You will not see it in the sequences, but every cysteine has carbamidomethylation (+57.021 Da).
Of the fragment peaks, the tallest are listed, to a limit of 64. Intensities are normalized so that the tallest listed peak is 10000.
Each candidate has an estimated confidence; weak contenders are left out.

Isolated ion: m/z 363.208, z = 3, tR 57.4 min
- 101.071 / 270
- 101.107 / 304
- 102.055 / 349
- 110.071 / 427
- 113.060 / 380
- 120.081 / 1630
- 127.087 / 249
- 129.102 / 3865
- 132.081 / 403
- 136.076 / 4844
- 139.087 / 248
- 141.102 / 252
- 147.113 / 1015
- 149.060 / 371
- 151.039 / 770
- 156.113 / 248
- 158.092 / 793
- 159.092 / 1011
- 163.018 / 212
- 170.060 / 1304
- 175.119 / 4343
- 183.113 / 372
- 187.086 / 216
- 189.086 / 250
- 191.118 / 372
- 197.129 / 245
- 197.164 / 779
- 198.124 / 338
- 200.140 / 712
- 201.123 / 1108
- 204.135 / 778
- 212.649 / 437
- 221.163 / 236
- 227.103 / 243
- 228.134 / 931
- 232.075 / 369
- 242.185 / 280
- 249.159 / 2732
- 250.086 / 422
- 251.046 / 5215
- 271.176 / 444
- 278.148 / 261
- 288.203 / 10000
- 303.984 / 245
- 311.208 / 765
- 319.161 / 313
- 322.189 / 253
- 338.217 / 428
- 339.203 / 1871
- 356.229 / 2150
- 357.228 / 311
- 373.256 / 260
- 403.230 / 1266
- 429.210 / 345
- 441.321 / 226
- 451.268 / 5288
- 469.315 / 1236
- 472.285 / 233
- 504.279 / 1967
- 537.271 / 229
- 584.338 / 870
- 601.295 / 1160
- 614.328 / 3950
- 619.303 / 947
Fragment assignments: y1 +R = 175.119 | y2 +I = 288.203 | y3 +D = 403.230 | y4 +T = 504.279 | y5 +D = 619.303 | b2 +KI = 242.185 | b3 +N = 356.229 | b4 +I = 469.315 | b5 +D = 584.338 | y1-NH3 = 158.092 | y2-NH3 = 271.176 | y5-H2O = 601.295 | b3-H2O = 338.217 | b3-NH3 = 339.203 | a1 = 101.107 | a4 = 441.321
Possible identities:
#1 KINIDTDIR (confidence 0.99)
Modifications: none; Calculated mass: 1086.6033 Da; Explained intensity: 38%; Backbone bonds with an ion: 7 of 8; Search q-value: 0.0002; Measured neutral mass: 1086.602 Da; Stretches of unproven order: K1-I2

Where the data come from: The protease here was trypsin. The fragmentation method was HCD, and the measurements were made on Q Exactive HF.